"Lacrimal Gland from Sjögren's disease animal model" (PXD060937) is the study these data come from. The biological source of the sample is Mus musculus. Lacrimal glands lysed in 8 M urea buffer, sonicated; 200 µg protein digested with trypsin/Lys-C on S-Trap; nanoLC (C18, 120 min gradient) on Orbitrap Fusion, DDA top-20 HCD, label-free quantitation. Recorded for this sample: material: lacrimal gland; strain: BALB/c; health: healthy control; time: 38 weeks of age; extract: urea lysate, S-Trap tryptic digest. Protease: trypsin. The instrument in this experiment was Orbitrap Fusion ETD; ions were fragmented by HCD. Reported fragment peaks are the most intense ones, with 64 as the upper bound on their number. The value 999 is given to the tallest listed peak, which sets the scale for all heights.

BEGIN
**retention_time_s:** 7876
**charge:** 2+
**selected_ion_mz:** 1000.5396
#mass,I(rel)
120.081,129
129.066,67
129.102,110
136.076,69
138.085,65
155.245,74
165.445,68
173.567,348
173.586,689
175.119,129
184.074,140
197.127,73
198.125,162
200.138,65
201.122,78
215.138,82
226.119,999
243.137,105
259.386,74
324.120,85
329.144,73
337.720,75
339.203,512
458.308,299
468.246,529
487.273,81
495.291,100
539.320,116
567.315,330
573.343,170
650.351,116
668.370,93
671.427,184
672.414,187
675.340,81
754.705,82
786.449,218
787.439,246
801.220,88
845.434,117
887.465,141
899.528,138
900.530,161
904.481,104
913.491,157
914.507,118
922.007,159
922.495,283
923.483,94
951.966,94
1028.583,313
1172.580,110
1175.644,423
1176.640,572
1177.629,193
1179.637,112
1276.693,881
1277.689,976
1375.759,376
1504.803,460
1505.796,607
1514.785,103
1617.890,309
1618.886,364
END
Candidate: GVPQIEVTFEIDVN[Deamidated]GILR 0.90
Modifications: deamidation on N14 | Mass error: +1.0 ppm | Explained intensity: 31% | Source protein: Endoplasmic reticulum chaperone BiP (Hspa5, P20029) | Position in protein: 494-511 | Taxon: Mus musculus
Peaks accounted for: 175.119 y1; 458.308 y4; 573.343 y5; 672.414 y6; 787.439 y7; 900.530 y8; 1176.640 y10; 1277.689 y11; 1505.796 y13; 1618.886 y14; 922.495 y16 2+; 495.291 b5; 913.491 y16-H2O 2+; 129.102 a2; 668.370 int. PQIEVT; 120.081 imm(F)